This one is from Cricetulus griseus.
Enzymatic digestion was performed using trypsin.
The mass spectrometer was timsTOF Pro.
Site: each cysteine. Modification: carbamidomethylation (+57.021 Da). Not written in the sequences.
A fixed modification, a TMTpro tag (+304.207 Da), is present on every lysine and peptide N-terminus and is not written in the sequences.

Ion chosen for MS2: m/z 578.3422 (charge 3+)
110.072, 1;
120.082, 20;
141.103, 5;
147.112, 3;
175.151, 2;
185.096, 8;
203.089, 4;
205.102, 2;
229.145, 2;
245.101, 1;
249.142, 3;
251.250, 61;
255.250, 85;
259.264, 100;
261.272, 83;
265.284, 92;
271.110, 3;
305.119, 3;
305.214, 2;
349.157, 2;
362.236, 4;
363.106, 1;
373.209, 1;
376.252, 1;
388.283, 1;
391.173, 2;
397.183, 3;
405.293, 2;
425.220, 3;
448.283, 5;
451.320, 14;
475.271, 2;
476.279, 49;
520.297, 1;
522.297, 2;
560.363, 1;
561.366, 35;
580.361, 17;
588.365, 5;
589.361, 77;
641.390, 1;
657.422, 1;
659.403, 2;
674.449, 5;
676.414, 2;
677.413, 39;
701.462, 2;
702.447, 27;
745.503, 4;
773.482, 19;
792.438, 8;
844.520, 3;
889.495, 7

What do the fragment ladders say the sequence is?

Precursor at m/z 578.3422 and 3+, hence neutral mass 1732.005 Da.

Stepping through the y ions from the C-terminus, beginning from water plus a proton (19.018):
y1 451.320: +432.302 = K(+304.21)
y2 580.361: +129.041 = E
y3 677.413: +97.052 = P
y4 792.438: +115.025 = D
y5 889.495: +97.057 = P
From the final y ion to the full peptide (MH+): 843.52 = an unresolved gap

b series (read from the N-terminus; start 1.007, a proton):
b1 362.236: +361.229 = G with the terminal +304.21
b2 476.279: +114.043 = N
b3 589.361: +113.082 = L/I
b4 702.447: +113.086 = L/I
b5 773.482: +71.035 = A
b6 844.520: +71.038 = A

Matched peptide: GNIIAAPDPEK. Calculated mass: 1732.002 Da. The masses do not tell L from I, so that choice is not read from the ladders.

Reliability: firm
Peak identities: 589.361 b3+; 476.279 b2+; 677.413 y3+; 561.366 a3+; 702.447 b4+; 773.482 b5+; 580.361 y2+; 451.320 y1+; 792.438 y4+; 889.495 y5+; 448.283 a2+; 674.449 a4+; 362.236 b1+; 844.520 b6+; 305.214 cleaved tag; 659.403 y3-H2O+